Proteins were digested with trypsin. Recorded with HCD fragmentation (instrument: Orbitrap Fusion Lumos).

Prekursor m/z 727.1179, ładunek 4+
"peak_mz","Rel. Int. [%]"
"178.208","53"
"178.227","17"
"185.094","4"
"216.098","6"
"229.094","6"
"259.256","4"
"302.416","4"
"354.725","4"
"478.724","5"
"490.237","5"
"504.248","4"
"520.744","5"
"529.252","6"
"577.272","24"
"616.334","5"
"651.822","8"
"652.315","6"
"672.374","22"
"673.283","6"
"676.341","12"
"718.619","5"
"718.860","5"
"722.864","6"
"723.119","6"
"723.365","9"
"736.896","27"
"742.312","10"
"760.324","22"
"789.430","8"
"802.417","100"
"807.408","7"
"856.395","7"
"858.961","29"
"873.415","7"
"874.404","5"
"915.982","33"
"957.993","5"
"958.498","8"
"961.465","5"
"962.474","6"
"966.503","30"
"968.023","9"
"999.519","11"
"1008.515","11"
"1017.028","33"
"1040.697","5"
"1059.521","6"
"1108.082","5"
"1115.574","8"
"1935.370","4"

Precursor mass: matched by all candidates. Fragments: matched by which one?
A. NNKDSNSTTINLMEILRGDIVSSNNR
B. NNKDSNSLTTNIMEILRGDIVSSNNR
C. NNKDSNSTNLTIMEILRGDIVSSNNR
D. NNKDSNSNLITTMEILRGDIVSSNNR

B

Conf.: firm
Labelled peaks: {"int(TN)": 216.10, "b2": 229.09, "b9-H2O^2+": 478.72, "y4": 490.24, "b10-H2O^2+": 529.25, "y5": 577.27, "b12^2+": 651.82, "y12^2+": 672.37, "b6": 673.28, "y6": 676.34, "p-NH3^4+": 722.86, "p-NH3^4+ isotope": 723.12, "p-NH3^4+ 2nd isotope": 723.37, "y13^2+": 736.90, "b7-H2O": 742.31, "b7": 760.32, "y7": 789.43, "y14^2+": 802.42, "y15^2+": 858.96, "b8": 873.42, "y16^2+": 915.98, "y17-NH3^2+": 957.99, "y17-NH3^2+ isotope": 958.50, "y9": 961.47, "y9 isotope": 962.47, "y17^2+": 966.50, "y18-NH3^2+": 1008.52, "y18^2+": 1017.03, "y20-H2O^2+": 1108.08, "b20^2+": 1115.57}